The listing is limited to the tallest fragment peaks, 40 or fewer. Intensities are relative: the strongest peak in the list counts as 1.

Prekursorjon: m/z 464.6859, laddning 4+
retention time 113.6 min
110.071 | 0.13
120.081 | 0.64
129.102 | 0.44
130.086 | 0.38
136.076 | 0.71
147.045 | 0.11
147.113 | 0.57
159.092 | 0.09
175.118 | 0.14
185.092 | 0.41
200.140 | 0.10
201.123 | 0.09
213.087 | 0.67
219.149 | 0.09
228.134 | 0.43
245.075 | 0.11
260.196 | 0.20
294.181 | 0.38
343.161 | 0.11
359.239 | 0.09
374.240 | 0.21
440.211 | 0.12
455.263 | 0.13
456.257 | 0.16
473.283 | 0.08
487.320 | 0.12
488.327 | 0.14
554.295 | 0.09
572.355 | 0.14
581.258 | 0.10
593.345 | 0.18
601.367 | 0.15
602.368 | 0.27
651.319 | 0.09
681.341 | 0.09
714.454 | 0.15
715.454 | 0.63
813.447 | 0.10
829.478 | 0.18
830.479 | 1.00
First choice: LNMEAINYMAADGDFK + an iron(III) ion in place of three protons (+52.911 Da) (site open)
Estimated probability: 0.40
Close rivals: n/a
Labelled peaks: F immonium 120.081, y_1-H2O 129.102, y_1-NH3 130.086, Y immonium 136.076, y_1 147.113, a_2 200.140, b_2 228.134, y_2 294.181, y_5 581.258

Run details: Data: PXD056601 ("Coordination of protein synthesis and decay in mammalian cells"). Derived from Mus musculus. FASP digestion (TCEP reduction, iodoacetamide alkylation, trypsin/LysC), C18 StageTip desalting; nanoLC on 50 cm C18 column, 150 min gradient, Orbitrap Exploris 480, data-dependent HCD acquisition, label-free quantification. Proteolysis was carried out with trypsin. Measured on Orbitrap Exploris 480 (HCD).